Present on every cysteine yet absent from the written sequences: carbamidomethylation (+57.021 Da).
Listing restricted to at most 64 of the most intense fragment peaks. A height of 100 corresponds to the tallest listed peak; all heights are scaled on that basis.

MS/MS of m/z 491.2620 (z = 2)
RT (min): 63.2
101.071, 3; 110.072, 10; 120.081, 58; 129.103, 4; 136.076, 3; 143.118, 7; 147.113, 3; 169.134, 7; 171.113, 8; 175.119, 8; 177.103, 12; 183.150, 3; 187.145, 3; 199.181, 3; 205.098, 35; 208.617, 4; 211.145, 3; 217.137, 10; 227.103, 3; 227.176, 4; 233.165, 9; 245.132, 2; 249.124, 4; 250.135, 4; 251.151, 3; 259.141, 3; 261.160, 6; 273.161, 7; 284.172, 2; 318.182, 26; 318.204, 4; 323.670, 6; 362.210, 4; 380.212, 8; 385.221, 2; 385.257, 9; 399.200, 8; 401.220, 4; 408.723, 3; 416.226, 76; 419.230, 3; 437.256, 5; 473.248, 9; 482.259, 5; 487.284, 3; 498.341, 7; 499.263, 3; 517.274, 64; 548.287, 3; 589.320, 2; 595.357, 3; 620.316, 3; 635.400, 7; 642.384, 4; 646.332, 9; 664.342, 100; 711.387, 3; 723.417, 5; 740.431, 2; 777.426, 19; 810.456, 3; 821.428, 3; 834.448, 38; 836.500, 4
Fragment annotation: 175.119 = y(1) +R; 416.226 = y(4) +PGS; 208.617 = y(4)^2; 517.274 = y(5) +T; 259.141 = y(5)^2; 664.342 = y(6) +F; 777.426 = y(7) +L; 834.448 = y(8) +G; 205.098 = b(2) +FG; 318.182 = b(3) +L; 399.200 = y(4)-NH3; 499.263 = y(5)-H2O; 250.135 = y(5)-H2O^2; 646.332 = y(6)-H2O; 323.670 = y(6)-H2O^2; 380.212 = y(7)-H2O^2; 408.723 = y(8)-H2O^2; 548.287 = b(5)-H2O; 177.103 = a(2); 482.259 = prec-H2O^2; 143.118 = int(GL-CO); 171.113 = int(GL); 233.165 = int(LF-CO); 249.124 = int(FT); 261.160 = int(LF); 362.210 = int(LFT); 419.230 = int(GLFT); 120.081 = Imm-F
Proposed sequence: FGLFTPGSR, probability 99%
Mods: none | Molecular formula: C46H68N12O12 | Matched intensity: 78% | Cleavages seen: 6 of 8 | Order not fixed by the main ion series: P6-S8
Probably mixed in: LRDPLQIHLPLR/3 at m/z 490.97, with 385.221 = b(3); 385.257 = y(3); 498.341 = y(4); 595.357 = b(5); 635.400 = y(5); 723.417 = b(6); 836.500 = b(7)

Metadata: Sample origin: Cricetulus griseus. Experimental condition: strain: CHO-K1GS (non-antibody producing); material: cell pellet; medium: CD FortiCHO with 4 mM L-glutamine; treatment: cycloheximide before harvest; dose: 100 µg/ml for 5 min; time: 96 h (exponential phase). The protease here was trypsin. The measurements used Orbitrap Eclipse as the mass spectrometer and HCD for fragmentation.